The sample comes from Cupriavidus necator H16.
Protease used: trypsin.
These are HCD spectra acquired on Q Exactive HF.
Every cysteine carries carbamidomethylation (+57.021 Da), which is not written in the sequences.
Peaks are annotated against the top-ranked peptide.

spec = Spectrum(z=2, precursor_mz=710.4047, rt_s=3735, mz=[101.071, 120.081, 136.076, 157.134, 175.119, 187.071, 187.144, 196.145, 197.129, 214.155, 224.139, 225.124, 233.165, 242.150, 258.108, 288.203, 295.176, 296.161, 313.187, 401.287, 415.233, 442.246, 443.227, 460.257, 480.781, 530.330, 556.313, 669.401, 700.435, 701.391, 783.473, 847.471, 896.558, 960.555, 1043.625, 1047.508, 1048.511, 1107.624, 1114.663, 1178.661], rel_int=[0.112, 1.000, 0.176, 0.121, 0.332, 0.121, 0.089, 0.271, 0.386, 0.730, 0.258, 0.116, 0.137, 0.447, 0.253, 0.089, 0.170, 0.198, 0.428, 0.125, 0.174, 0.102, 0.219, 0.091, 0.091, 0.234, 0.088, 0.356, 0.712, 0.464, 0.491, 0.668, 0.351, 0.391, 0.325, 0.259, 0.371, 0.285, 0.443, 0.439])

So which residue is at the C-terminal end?
Residue: arginine (R).

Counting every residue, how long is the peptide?
The peptide has 12 residues.

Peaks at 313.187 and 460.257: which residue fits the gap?
Difference 147.070, in line with phenylalanine (F) (residue mass 147.068).

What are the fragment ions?
120.081 immonium F, 214.155 a(2), 700.435 y(6), 847.471 y(7), 783.473 y(7)-CH4SO, 242.150 b(2), 1114.663 y(10)-CH4SO, 1178.661 y(10), 313.187 b(3), 960.555 y(8), 896.558 y(8)-CH4SO, 175.119 y(1), 1043.625 y(9)-CH4SO, 1107.624 y(9), 224.139 b(2)-H2O, 530.330 y(4), 443.227 b(4)-NH3, 296.161 b(3)-NH3, 415.233 y(7)-H2O++, 295.176 b(3)-H2O, 401.287 y(3), 225.124 b(2)-NH3, 101.071 a(1), 442.246 b(4)-H2O, 460.257 b(4), 480.781 y(8)++, 288.203 y(2), 556.313 b(5)-NH3

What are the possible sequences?
#1 QLAFIM[+15.9949]GIELLR [very high, 99%]

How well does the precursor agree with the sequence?
By calculation the m/z is 710.4051, which means an error of -0.5 ppm.

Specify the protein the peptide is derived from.
ATP-dependent Clp protease ATP-binding subunit ClpA (clpA, Q0K794), residues 508 to 519.